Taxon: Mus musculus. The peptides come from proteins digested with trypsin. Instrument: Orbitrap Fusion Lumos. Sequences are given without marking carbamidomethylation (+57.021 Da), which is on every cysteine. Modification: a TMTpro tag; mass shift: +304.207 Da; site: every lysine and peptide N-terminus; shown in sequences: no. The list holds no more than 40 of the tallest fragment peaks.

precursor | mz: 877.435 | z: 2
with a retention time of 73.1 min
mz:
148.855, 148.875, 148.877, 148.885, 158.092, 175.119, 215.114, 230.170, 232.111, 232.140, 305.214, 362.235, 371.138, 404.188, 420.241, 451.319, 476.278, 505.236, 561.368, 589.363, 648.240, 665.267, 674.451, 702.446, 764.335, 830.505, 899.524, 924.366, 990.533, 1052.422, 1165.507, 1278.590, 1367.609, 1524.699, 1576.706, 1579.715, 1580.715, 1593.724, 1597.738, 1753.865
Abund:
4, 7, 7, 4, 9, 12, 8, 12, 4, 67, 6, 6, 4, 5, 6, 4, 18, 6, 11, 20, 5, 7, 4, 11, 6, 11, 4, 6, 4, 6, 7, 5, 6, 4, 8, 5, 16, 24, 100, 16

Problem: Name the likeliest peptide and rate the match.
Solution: GNLLQCVCTGN[+0.9840]GR, 0.99

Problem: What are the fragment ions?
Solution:
  175.119 y1
  232.140 y2
  404.188 y4
  505.236 y5
  665.267 y6
  764.335 y7
  924.366 y8
  1052.422 y9
  1165.507 y10
  1278.590 y11
  362.235 b1
  476.278 b2
  589.363 b3
  702.446 b4
  830.505 b5
  990.533 b6
  158.092 y1-NH3
  215.114 y2-NH3
  648.240 y6-NH3
  561.368 a3
  674.451 a4
  1753.865 precursor
  305.214 tag ion

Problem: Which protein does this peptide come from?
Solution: Fibronectin (Fn1, P11276), residues 254 to 266.

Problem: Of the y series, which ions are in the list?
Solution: y1, y2, y4, y5, y6, y7, y8, y9, y10 and y11.

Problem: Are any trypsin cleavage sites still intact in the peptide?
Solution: No missed cleavages.

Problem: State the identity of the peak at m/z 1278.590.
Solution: At m/z 1278.590 the ion is y11, which denotes the last 11 residues (LLQCVCTGNGR), charge 1+.